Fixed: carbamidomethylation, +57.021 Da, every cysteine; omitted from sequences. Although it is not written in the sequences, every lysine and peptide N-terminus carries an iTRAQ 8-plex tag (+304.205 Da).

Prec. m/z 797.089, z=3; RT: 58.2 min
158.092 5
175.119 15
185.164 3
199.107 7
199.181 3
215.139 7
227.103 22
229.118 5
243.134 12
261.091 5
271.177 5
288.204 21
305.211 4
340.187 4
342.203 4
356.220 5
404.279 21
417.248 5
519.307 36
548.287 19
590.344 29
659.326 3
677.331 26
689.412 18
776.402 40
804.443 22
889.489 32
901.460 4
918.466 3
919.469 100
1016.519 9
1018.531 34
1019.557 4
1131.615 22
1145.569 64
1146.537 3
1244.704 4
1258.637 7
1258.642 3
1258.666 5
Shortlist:
- VDAVDDPELLELVEMELR (99%)
Modified residues: only the fixed ones | Backbone bonds with an ion: 17 of 17 | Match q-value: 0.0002 | Precursor neutral mass: 2388.245 Da | Residues whose order the peaks leave open: none
Assignments: y1-NH3 at 158.092, y1 at 175.119, int. PE-CO at 199.107, int. EL-CO at 215.139, int. PE at 227.103, int. VE at 229.118, int. EL at 243.134, int. EM at 261.091, y2-NH3 at 271.177, y2 at 288.204, int. PEL at 340.187, int. ELV at 342.203, int. ELL at 356.220, b1 at 404.279, y3 at 417.248, b2 at 519.307, y4 at 548.287, b3 at 590.344, y5-H2O at 659.326, y5 at 677.331, b4 at 689.412, y6 at 776.402, b5 at 804.443, y7 at 889.489, b6-H2O at 901.460, b6 at 919.469, b7 at 1016.519, y8 at 1018.531, y9 at 1131.615, b8 at 1145.569, y10 at 1244.704, b9 at 1258.642

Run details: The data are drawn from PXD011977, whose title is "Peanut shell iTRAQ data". Species: Arachis hypogaea. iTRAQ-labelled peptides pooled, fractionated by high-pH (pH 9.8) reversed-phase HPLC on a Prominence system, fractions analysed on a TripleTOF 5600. Experimental condition: run type: fraction series; material: shell; extract: high-pH reversed-phase peptide fraction; itraq channels: mixed treatment conditions. Protease used: trypsin. MS used: TripleTOF 5600.